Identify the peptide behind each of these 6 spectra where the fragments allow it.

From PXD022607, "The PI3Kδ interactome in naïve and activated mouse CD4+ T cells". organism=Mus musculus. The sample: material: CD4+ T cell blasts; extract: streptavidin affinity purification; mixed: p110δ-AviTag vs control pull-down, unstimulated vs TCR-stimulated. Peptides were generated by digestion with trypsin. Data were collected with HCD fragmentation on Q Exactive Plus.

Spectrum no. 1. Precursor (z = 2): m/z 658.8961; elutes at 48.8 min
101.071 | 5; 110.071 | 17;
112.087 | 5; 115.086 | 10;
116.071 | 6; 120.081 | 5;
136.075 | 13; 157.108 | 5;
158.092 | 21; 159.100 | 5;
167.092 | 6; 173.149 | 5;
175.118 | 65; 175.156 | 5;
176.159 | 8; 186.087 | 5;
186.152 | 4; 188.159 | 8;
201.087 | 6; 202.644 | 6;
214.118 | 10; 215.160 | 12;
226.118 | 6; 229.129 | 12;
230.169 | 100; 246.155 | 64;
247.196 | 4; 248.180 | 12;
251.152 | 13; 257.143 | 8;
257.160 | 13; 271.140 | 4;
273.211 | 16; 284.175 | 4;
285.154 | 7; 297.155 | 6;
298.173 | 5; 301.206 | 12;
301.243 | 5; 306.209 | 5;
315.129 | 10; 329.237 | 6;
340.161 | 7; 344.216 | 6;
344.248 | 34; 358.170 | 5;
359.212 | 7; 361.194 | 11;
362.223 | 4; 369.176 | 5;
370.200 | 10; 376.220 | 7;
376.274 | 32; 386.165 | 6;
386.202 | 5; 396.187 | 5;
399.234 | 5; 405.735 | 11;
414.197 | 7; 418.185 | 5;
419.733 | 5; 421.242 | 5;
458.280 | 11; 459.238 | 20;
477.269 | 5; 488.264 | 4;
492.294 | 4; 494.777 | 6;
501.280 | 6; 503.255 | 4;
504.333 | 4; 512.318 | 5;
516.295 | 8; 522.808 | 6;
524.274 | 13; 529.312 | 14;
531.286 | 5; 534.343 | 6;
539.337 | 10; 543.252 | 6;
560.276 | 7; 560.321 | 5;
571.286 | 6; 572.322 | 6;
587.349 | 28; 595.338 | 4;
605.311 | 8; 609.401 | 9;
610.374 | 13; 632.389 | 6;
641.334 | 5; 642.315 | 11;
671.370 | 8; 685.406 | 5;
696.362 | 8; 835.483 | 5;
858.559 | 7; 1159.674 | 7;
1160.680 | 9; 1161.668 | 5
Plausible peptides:
1) [TMT6plex]-NN[Deamidated]LIQQK[TMT6plex] 0.75
Peak identities: Q immonium at 101.071 | tag ion at 230.169 | b1 at 344.216 | y1 at 376.274 | b2 at 459.238 | y2 at 504.333 | b3 at 572.322 | y3 at 632.389 | b4 at 685.406 | y5 at 858.559

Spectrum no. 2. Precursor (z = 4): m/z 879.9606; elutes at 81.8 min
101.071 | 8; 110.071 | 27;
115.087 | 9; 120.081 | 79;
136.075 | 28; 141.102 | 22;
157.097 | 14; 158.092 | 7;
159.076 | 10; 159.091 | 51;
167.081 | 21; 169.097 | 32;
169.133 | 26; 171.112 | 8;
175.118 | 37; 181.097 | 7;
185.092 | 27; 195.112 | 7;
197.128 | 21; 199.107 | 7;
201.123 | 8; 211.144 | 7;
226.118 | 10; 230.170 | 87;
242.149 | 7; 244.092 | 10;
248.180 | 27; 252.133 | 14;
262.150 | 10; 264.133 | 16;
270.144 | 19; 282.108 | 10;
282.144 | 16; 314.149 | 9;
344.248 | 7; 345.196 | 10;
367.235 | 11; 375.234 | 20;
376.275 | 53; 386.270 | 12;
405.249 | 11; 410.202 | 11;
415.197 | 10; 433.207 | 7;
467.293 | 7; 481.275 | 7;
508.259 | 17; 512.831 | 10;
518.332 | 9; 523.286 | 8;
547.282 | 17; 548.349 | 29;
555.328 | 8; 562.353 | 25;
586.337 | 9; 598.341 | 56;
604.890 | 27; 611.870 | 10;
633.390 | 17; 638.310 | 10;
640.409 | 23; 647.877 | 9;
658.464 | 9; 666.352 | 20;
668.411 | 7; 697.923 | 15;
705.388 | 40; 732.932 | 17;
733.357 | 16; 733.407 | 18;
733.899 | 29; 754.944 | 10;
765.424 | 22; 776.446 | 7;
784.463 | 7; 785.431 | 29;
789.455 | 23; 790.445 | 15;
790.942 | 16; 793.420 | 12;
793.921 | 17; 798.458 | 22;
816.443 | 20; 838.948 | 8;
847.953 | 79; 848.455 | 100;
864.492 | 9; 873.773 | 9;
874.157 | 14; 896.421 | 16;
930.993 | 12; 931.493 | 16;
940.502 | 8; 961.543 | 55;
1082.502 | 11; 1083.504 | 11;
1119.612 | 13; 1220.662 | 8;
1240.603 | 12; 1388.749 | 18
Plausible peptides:
1) [TMT6plex]-AK[TMT6plex]PAPTALAN[Deamidated]GGSPPSLQDAEWYWGDISR via the M+2 peak 0.90
Theoretical neutral mass: 3513.7934 Da
Backbone bonds with an ion: 15 of 28
Peak identities: Q immonium at 101.071 | Y immonium at 136.075 | y1-NH3 at 158.092 | W immonium at 159.091 | y1 at 175.118 | tag ion at 230.170 | y2 at 262.150 | y3 at 375.234 | b6^2 at 512.831 | y5 at 547.282 | b7^2 at 548.349 | b8^2 at 604.890 | b9^2 at 640.409 | b2 at 658.464 | b10^2 at 697.923 | y6 at 733.357 | b12^2 at 754.944 | b13-H2O^2 at 789.455 | b13^2 at 798.458 | y7 at 896.421 | y8 at 1082.502 | y8 13C at 1083.504

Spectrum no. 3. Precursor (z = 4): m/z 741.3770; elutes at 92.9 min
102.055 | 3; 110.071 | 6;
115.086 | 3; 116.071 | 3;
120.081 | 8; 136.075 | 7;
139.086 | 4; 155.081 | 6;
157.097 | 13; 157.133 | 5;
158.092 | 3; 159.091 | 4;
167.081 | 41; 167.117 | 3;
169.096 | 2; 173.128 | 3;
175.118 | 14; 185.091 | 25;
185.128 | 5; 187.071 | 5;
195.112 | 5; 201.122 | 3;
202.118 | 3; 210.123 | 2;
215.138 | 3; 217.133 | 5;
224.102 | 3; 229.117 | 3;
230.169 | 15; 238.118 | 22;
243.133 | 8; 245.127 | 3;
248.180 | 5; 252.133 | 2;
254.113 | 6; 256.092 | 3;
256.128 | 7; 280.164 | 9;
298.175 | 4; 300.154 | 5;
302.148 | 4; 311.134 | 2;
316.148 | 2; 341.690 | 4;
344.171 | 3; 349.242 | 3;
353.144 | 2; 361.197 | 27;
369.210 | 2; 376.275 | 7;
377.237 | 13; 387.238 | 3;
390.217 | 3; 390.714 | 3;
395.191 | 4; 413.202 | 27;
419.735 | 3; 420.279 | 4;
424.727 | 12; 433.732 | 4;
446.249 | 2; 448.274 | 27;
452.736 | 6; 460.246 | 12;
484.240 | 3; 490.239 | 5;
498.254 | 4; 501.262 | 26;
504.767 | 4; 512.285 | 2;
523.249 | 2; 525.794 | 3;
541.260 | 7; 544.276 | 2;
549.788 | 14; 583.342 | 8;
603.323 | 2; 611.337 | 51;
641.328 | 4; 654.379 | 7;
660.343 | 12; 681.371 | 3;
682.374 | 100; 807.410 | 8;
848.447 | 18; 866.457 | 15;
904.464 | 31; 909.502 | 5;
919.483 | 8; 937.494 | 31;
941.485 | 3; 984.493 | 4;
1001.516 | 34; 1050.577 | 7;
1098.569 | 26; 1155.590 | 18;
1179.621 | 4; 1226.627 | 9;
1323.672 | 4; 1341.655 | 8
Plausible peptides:
1) [TMT6plex]-FAYAPSALEGSPSLDAGPPPFGLEWR via the M+1 peak 0.99
Theoretical neutral mass: 2960.4911 Da
Backbone bonds with an ion: 21 of 25
Peak identities: E immonium at 102.055 | F immonium at 120.081 | Y immonium at 136.075 | internal-GP at 155.081 | internal-PS-CO at 157.097 | internal-AL-CO at 157.133 | y1-NH3 at 158.092 | W immonium at 159.091 | internal-PS-H2O at 167.081 | internal-PP-CO at 167.117 | internal-AP at 169.096 | internal-SL-CO at 173.128 | y1 at 175.118 | internal-PS at 185.091 | internal-AL at 185.128 | internal-EG at 187.071 | internal-PP at 195.112 | internal-SL at 201.122 | internal-LE-CO at 215.138 | internal-PF-CO at 217.133 | internal-LD at 229.117 | tag ion at 230.169 | internal-APS-H2O at 238.118 | internal-LE at 243.133 | internal-PF at 245.127 | internal-GPP at 252.133 | internal-APS at 256.128 | internal-PSL-H2O at 280.164 | internal-PSL at 298.175 | internal-LEG at 300.154 | internal-PFG at 302.148 | internal-SLD at 316.148 | y2-NH3 at 344.171 | a1 at 349.242 | y2 at 361.197 | internal-PSAL at 369.210 | b1 at 377.237 | internal-PSLD at 413.202 | a2 at 420.279 | b2 at 448.274 | y7^2 at 452.736 | internal-PSLDA at 484.240 | y3 at 490.239 | internal-PSALE at 498.254 | y8^2 at 501.262 | internal-PPFGL at 512.285 | internal-PSLDAG at 541.260 | internal-PFGLE at 544.276 | y9^2 at 549.788 | a3 at 583.342 | y4 at 603.323 | b3 at 611.337 | internal-PPFGLE at 641.328 | a4 at 654.379 | y5 at 660.343 | b4 at 682.374 | y6 at 807.410 | b6-H2O at 848.447 | b6 at 866.457 | y7 at 904.464 | a7 at 909.502 | b7-H2O at 919.483 | b7 at 937.494 | y8-NH3 at 984.493 | y8 at 1001.516 | b8 at 1050.577 | y9 at 1098.569 | y10 at 1155.590 | b9 at 1179.621 | y11 at 1226.627 | b11 at 1323.672 | y12 at 1341.655

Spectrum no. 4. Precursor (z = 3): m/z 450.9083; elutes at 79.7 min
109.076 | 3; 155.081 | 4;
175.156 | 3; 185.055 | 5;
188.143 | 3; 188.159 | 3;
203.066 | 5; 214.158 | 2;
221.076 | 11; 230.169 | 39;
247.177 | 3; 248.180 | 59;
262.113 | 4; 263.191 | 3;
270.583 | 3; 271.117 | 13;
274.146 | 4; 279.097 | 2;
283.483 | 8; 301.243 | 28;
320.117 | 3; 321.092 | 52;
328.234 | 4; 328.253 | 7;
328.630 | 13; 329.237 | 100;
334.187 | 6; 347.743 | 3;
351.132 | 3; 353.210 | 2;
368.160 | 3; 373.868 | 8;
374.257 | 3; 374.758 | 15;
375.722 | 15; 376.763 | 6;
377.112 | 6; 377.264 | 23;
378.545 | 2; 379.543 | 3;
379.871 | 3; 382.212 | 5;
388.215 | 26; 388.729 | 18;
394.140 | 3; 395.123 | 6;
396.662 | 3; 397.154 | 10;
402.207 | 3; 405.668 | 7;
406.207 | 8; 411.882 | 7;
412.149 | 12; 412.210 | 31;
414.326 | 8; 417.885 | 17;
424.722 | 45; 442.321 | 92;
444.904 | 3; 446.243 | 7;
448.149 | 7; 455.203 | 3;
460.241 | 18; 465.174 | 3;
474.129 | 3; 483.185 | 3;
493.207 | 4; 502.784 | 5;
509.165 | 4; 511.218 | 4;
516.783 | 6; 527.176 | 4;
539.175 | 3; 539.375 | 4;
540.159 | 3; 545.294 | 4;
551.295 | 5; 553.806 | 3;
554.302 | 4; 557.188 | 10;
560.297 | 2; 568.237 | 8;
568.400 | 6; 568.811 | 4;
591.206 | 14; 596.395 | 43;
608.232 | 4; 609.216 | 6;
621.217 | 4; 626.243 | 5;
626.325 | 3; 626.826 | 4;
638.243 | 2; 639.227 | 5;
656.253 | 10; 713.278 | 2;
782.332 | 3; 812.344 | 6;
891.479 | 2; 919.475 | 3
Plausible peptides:
1) [TMT6plex]-VLPGVDALSNV with a calcium ion in place of two protons (+37.947 Da); the site is not settled 0.90
Peak identities: tag ion at 230.169 | a1 at 301.243 | b1 at 329.237 | a2 at 414.326 | b2 at 442.321 | parent-H2O^3 at 444.904 | b3 at 539.375 | a4 at 568.400 | b4 at 596.395 | y6-H2O at 638.243 | y6-NH3 at 639.227 | y6 at 656.253 | y8 at 812.344 | a7 at 891.479 | b7 at 919.475

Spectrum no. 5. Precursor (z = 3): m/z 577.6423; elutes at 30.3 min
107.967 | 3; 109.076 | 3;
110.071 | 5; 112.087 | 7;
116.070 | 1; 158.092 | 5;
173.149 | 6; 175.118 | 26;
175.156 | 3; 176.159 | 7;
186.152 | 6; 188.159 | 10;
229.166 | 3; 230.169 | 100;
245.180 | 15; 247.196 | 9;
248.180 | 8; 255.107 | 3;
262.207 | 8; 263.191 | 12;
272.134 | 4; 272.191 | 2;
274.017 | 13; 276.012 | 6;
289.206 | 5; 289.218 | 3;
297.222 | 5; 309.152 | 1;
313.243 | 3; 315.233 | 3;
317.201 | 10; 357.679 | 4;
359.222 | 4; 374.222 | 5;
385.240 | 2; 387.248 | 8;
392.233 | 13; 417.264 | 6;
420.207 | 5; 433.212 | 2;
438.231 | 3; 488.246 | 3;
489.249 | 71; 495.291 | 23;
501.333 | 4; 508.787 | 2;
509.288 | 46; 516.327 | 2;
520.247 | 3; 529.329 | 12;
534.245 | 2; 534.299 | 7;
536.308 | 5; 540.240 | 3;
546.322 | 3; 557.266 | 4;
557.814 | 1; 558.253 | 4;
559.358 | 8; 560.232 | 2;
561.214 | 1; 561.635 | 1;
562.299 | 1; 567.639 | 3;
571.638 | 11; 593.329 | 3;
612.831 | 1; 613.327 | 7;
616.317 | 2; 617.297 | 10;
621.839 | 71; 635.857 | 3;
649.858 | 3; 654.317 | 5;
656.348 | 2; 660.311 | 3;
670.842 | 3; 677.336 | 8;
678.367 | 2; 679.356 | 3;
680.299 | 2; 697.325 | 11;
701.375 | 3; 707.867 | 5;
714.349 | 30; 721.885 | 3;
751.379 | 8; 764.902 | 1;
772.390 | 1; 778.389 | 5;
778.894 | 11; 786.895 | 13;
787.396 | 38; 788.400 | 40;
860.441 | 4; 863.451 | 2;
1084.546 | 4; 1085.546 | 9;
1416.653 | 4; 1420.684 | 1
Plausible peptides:
1) [TMT6plex]-SGN[Deamidated]GGGK[TMT6plex]PPSGSNR 0.99
Theoretical neutral mass: 1729.9113 Da
Backbone bonds with an ion: 12 of 13
Peak identities: R-NH3 immonium at 112.087 | y1-NH3 at 158.092 | y1 at 175.118 | tag ion at 230.169 | y2-NH3 at 272.134 | a1 at 289.206 | y6^2 at 309.152 | b1 at 317.201 | y7^2 at 357.679 | b2 at 374.222 | y4 at 433.212 | b3 at 489.249 | b7^2 at 509.288 | y5 at 520.247 | internal-GGGK[TMT6plex] at 529.329 | y8^2 at 536.308 | internal-PPSGSN at 540.240 | b8^2 at 557.814 | parent-H2O^3 at 571.638 | y10^2 at 593.329 | y11-H2O^2 at 612.831 | y11-NH3^2 at 613.327 | y6 at 617.297 | y11^2 at 621.839 | b10^2 at 649.858 | b6 at 660.311 | y12-NH3^2 at 670.842 | b11^2 at 678.367 | y12^2 at 679.356 | y7-NH3 at 697.325 | y13^2 at 707.867 | y7 at 714.349 | b12^2 at 721.885

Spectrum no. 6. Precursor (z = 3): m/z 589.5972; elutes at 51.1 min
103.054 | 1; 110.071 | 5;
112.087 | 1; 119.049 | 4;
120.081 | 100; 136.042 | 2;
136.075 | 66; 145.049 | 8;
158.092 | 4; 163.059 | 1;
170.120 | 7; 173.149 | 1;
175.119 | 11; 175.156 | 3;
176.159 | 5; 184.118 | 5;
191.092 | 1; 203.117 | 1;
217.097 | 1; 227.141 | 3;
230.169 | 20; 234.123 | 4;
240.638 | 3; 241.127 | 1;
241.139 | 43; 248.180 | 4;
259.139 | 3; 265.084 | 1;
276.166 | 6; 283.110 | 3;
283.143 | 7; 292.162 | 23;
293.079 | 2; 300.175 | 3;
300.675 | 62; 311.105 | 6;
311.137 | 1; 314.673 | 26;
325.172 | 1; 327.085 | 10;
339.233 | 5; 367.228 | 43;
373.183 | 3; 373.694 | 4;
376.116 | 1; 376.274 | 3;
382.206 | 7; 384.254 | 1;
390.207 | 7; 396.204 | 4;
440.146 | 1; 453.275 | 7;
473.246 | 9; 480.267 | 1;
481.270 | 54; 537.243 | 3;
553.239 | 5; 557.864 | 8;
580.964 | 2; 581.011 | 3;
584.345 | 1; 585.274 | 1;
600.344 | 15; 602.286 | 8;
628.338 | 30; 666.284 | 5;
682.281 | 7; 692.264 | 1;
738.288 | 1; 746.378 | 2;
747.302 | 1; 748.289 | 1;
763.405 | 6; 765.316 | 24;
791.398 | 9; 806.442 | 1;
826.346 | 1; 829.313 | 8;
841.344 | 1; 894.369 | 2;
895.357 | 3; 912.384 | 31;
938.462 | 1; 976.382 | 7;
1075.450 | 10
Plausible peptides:
1) [TMT6plex]-HNFYFM[Oxidation]EM[Dioxidation]NTR 0.90
Theoretical neutral mass: 1765.7755 Da
Backbone bonds with an ion: 10 of 10
Peak identities: H immonium at 110.071 | R-NH3 immonium at 112.087 | F immonium at 120.081 | Y immonium at 136.075 | y1-NH3 at 158.092 | y1 at 175.119 | b1^2 at 184.118 | tag ion at 230.169 | b2^2 at 241.139 | y2-NH3 at 259.139 | internal-EM[Dioxidation]-CO at 265.084 | y2 at 276.166 | internal-FY-CO at 283.143 | internal-EM[Dioxidation] at 293.079 | internal-FY at 311.137 | b3^2 at 314.673 | a1 at 339.233 | b1 at 367.228 | y3-NH3 at 373.183 | y3 at 390.207 | b4^2 at 396.204 | a2 at 453.275 | b2 at 481.270 | y4 at 553.239 | a3 at 600.344 | b3 at 628.338 | y5 at 682.281 | y10-NH3^2 at 692.264 | a4 at 763.405 | y6-CH4SO at 765.316 | b4 at 791.398 | y6 at 829.313 | y7-CH4SO at 912.384 | b5 at 938.462 | y7 at 976.382 | y8-CH4SO at 1075.450